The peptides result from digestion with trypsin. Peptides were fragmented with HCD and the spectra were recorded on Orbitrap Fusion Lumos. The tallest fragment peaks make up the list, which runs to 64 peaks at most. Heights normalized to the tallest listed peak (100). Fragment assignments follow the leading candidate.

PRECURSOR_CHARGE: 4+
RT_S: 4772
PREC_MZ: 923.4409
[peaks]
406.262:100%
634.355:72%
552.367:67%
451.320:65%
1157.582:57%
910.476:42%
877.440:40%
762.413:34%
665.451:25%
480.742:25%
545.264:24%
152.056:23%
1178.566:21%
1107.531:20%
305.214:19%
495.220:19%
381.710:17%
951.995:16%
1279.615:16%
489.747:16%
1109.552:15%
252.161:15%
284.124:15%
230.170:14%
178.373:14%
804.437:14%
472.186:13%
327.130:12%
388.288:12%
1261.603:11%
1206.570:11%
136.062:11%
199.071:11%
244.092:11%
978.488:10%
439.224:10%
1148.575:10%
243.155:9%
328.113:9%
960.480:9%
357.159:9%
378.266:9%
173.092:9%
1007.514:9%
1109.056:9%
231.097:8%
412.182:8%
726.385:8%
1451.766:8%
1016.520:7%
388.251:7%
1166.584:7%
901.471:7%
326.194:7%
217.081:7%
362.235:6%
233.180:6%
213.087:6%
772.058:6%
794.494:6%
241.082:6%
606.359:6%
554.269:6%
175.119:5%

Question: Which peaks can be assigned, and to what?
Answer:
y1: 451.320
y2: 552.367
y3: 665.451
y4: 794.494
y12: 1451.766
y12(2+): 726.385
y13(2+): 804.437
y15(2+): 910.476
y20(2+): 1206.570
b1: 406.262
b3: 634.355
b4: 762.413
b5: 877.440
b6: 978.488
b7: 1107.531
b8: 1178.566
b9: 1279.615
y15-18(2+): 901.471
y16-98(2+): 951.995
y19-98(2+): 1109.056
y20-98(2+): 1157.582
b6-18: 960.480
b9-18: 1261.603
a1: 378.266
a3: 606.359
AT internal: 173.092
DT-18 internal: 199.071
PD internal: 213.087
DT internal: 217.081
TE internal: 231.097
QD internal: 244.092
PGE internal: 284.124
PMQ internal: 357.159
PGEQ internal: 412.182
PMQD internal: 472.186
tag ion: 305.214
y19-98(2+)+i: 1109.552

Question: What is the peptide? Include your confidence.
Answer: [TMTpro]-TPMQDTEATPGEQT[Phospho]PDRPQSGSGGSELTK[TMTpro]
Probability: 98%
Other possibilities: -

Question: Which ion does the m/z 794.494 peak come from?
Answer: At m/z 794.494: y4, corresponding to the last 4 residues (ELTK), charge 1+.

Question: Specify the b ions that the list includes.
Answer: b1, b3, b4, b5, b6, b7, b8 and b9.

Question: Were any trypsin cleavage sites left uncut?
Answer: No.

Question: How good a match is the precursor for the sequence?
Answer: Against the calculated m/z of 923.4417, the error is -0.9 ppm.